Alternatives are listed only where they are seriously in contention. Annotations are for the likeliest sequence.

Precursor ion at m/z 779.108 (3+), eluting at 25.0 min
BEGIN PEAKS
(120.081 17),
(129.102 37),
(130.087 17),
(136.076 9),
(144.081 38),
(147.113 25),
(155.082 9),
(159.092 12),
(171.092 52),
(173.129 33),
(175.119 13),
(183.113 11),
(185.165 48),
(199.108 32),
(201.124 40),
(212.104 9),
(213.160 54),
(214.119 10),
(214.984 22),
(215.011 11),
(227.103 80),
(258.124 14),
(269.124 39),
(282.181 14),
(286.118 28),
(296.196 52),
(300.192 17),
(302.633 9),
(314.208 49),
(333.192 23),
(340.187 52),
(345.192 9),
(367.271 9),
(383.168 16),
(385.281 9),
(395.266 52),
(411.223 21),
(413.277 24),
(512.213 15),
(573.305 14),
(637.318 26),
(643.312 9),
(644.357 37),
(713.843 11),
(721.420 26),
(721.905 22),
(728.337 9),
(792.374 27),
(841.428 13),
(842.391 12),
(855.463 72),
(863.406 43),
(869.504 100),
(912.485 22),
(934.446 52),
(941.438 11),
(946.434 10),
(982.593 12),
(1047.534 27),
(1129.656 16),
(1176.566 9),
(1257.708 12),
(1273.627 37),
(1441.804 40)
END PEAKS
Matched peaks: 120.081 = imm. F, 175.119 = y1, 185.165 = a2, 213.160 = b2, 269.124 = int NPG, 282.181 = int VTV-H2O, 296.196 = b3-H2O, 300.192 = int VTV, 314.208 = b3, 383.168 = int NPGN, 385.281 = a4, 395.266 = b4-H2O, 413.277 = b4, 573.305 = int PSGAFI, 644.357 = y5, 855.463 = y16++, 869.504 = y7, 912.485 = y17++, 982.593 = y8, 1129.656 = y9, 1257.708 = y11, 1441.804 = y13
Match: LVTVVNPGNPSGAFIPKPMLQR
Est. probability: 0.99
Modifications: none
Bonds covered: 12 of 21
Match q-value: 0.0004
Protein: Aminotransferase class I/classII large domain-containing protein (LOC100840219, I1HCK8)

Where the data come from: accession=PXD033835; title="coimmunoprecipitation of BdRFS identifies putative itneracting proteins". Sample species: Brachypodium distachyon. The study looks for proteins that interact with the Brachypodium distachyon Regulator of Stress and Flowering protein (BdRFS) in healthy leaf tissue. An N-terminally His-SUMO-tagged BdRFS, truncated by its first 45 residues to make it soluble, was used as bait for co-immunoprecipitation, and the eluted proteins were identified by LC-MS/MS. Conditions of this sample: material: leaf; health: healthy; extract: co-immunoprecipitation eluate, in-gel trypsin digest. Enzyme used for proteolysis: trypsin. Acquisition: HCD on Q Exactive HF.